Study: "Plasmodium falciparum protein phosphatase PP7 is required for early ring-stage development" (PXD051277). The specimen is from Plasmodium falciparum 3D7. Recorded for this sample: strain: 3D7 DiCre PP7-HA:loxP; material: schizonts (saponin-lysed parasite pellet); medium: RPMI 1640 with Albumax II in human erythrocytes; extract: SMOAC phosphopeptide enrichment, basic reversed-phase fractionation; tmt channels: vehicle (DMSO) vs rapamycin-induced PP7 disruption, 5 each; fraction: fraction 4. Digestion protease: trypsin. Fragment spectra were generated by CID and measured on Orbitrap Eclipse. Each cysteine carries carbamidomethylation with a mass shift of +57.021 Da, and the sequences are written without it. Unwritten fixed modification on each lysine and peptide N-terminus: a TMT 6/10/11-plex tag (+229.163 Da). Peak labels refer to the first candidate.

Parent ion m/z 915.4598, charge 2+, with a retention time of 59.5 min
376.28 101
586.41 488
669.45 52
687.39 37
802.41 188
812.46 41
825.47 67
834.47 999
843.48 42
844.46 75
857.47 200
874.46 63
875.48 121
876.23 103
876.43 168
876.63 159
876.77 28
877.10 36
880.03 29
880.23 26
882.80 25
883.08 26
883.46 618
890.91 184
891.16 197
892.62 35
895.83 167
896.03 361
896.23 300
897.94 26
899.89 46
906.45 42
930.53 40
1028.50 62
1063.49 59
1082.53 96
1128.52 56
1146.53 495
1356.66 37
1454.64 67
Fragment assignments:
  376.28 y1
  586.41 y3
  1028.50 y6
  687.39 b4
  802.41 b5
  1063.49 b7
  1454.64 b10
  669.45 y4-H3PO4
  930.53 y6-H3PO4
  1146.53 b8-H3PO4
  1356.66 b10-H3PO4
  883.46 parent-CH4SO 2+
  906.45 parent-H2O 2+
Possible peptides:
  TLNEDM(+15.99)NT(+79.97)PIK: high
Chemical formula: C69[13C]8H131N16[15N]2O28PS
Theoretical neutral mass: 1828.9048 Da
Precursor mass error: +0.2 ppm
Share of listed intensity explained: 38%
Cleavages seen: 5 of 10
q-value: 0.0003
Protein's organism: Plasmodium falciparum
Residues whose order the peaks leave open: T1-E4, M6-N7, P9-I10